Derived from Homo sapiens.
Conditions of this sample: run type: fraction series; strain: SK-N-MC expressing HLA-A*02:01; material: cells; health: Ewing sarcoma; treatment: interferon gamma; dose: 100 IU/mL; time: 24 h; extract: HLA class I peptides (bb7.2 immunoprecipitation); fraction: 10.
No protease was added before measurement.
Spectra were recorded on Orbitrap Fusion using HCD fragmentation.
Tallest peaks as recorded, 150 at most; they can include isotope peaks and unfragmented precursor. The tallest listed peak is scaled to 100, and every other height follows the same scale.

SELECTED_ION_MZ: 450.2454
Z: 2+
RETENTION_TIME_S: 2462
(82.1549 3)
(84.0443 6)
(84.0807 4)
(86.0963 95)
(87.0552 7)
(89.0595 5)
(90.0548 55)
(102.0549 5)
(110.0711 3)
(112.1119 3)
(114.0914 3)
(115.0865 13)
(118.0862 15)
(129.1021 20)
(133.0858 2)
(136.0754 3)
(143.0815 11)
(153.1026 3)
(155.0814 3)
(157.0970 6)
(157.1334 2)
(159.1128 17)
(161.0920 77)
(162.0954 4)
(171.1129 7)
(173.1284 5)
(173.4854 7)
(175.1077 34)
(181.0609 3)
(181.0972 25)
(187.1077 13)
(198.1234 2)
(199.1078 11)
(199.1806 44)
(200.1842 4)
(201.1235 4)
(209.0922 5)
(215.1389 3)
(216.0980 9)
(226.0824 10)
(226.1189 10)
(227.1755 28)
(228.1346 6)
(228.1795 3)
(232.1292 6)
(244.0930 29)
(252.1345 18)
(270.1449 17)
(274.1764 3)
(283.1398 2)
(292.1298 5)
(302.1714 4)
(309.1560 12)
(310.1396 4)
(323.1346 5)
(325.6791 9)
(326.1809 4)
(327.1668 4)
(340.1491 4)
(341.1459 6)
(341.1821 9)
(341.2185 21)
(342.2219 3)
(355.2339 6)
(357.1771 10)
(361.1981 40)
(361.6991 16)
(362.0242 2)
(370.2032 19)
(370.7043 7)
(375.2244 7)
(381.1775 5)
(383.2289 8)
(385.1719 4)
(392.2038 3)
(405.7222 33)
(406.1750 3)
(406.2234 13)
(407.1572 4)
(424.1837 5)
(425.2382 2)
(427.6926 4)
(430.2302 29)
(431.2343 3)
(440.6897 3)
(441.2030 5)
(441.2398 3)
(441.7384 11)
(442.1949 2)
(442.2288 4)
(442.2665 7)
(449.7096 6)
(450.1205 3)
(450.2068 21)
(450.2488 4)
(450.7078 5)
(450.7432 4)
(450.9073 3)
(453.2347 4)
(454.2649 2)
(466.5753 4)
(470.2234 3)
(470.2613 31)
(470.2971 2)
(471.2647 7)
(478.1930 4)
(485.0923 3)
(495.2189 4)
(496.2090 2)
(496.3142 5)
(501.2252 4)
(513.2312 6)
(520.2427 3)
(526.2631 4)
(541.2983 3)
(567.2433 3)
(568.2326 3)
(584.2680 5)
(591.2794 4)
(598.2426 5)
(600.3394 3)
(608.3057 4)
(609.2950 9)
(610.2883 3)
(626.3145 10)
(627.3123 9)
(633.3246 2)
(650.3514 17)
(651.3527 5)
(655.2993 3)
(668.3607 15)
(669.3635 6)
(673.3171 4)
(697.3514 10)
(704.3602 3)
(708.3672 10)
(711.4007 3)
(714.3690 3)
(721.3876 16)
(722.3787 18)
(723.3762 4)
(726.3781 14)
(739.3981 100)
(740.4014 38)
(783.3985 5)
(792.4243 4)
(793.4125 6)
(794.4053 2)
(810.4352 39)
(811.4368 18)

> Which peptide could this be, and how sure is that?
IINEPTAAA
Match probability: 99%

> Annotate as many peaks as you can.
[(739.3981, "b7"), (86.0963, "Imm-L/I"), (161.0920, "y2"), (90.0548, "y1"), (199.1806, "a2"), (810.4352, "b8"), (740.4014, "b7 13C"), (470.2613, "b4"), (430.2302, "y5"), (244.0930, "internal NE"), (227.1755, "b2"), (181.0972, "internal PT-H2O"), (341.2185, "b3"), (722.3787, "b7-NH3"), (252.1345, "internal PTA-H2O"), (811.4368, "b8 13C"), (650.3514, "b6-H2O"), (270.1449, "internal PTA"), (721.3876, "b7-H2O"), (668.3607, "b6"), (199.1078, "internal PT"), (143.0815, "y2-H2O"), (226.0824, "internal NE-H2O"), (357.1771, "internal INE"), (216.0980, "internal NE-CO"), (341.1821, "internal PTAA"), (442.2665, "a4"), (171.1129, "internal PT-CO"), (87.0552, "Imm-N"), (471.2647, "b4 13C"), (228.1346, "internal IN"), (341.1459, "internal NEP"), (669.3635, "b6 13C"), (232.1292, "y3"), (793.4125, "b8-NH3"), (84.0443, "Imm-E-H2O"), (102.0549, "Imm-E"), (651.3527, "b6-H2O 13C"), (323.1346, "internal NEP-H2O"), (450.2488, "precursor++"), (792.4243, "b8-H2O"), (673.3171, "y7"), (200.1842, "a2 13C"), (723.3762, "b7-NH3 13C"), (162.0954, "y2 13C"), (453.2347, "b4-NH3"), (342.2219, "b3 13C"), (711.4007, "a7"), (431.2343, "y5 13C"), (655.2993, "y7-H2O"), (441.2398, "precursor-H2O++"), (228.1795, "b2 13C"), (442.1949, "internal NEPT")]
Probable second peptide in the scan: VSNPQTVGV (2+), giving y1 118.0862, y2 175.1077, b2 187.1077, y3 274.1764, y4 375.2244, b5 526.2631, y6 600.3394, b6 627.3123, b7 726.3781, b8 783.3985